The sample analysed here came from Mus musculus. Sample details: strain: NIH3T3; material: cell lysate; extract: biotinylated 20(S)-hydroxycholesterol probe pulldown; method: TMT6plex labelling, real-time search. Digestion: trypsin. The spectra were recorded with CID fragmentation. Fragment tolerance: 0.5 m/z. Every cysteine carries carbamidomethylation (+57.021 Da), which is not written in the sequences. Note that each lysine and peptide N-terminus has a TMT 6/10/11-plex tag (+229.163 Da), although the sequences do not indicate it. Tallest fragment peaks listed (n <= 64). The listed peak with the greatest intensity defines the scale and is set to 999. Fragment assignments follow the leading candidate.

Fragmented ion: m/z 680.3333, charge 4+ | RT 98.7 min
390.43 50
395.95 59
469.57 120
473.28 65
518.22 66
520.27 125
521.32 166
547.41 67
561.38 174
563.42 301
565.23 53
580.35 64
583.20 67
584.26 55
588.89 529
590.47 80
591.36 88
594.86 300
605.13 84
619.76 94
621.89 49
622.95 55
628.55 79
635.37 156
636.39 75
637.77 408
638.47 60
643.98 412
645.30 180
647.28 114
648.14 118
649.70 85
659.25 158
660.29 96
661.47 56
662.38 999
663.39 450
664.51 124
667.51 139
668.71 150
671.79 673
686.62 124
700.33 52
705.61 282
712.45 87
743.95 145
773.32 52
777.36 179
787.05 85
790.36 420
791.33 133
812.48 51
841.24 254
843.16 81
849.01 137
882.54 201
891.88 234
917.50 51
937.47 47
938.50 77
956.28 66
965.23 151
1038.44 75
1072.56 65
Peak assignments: y4-NH3 473.28 | y5 605.13 | b15+++ 643.98 | y6-NH3 645.30 | y11++ 648.14 | y6 662.38 | y6 M+1 663.39 | b16+++ 686.62 | b17+++ 705.61 | b11++ 712.45 | b18+++ 743.95 | y7-NH3 773.32 | b12++ 777.36 | y7 790.36 | y7 M+1 791.33 | b13++ 841.24 | b21+++ 849.01 | b14-H2O++ 882.54 | b14++ 891.88 | y8 937.47 | b15++ 965.23 | y9 1038.44
Suggested sequence: SLFPGHPHSAYEQTFQGDESVR
Reliability: high
Formula: C118[13C]4H177N32[15N]O38
Precursor error: +0.2 ppm
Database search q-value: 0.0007
Species: Mus musculus
Precursor neutral mass: 2717.304 Da
Residues whose order the peaks leave open: S1-Y11, E19-V21